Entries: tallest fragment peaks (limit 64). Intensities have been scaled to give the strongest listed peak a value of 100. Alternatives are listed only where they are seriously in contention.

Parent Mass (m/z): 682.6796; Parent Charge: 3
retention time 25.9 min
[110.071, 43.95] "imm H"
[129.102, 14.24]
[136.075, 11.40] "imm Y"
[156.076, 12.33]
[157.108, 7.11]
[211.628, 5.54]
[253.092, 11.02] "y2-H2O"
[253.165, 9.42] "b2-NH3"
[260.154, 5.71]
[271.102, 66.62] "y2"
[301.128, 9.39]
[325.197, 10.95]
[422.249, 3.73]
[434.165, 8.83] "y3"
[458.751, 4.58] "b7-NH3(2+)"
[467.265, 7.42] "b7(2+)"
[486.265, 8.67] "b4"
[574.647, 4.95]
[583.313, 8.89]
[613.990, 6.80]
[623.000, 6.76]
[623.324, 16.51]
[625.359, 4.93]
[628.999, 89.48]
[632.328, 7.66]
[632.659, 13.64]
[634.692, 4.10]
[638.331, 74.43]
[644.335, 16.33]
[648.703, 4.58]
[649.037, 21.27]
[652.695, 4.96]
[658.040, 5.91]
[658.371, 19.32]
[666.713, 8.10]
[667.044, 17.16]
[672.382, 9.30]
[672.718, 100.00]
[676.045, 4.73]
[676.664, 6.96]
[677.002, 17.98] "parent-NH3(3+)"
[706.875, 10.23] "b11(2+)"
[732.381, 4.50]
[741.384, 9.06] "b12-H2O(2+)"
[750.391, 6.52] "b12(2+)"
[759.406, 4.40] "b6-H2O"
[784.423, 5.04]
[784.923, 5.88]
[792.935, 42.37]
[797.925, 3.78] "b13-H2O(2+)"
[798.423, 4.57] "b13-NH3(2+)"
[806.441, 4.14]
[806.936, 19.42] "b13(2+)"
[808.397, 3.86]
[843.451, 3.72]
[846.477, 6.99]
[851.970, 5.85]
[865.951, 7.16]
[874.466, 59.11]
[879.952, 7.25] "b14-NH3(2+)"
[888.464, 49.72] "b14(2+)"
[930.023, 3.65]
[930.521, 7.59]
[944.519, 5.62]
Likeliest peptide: IRSEYKRMYGKSLYHD
Confidence in the match: 90%
Other contenders: none
PTMs: none | Theoretical neutral mass: 2045.0153 Da | Bonds covered: 6 of 15 | Taxon: Homo sapiens | Order not shown by the fragments: I1-E4, Y5-R7, M8-K11, H15-D16

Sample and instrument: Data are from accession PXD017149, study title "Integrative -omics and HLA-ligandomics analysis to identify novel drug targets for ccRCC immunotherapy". This sample is of Homo sapiens origin. Conditions of this sample: material: tumor tissue; clinical group: clear cell renal cell carcinoma; extract: HLA class II peptides (Tü39 and L243 immunoprecipitation). Undigested sample; no protease applied. Instrument: LTQ Orbitrap, HCD.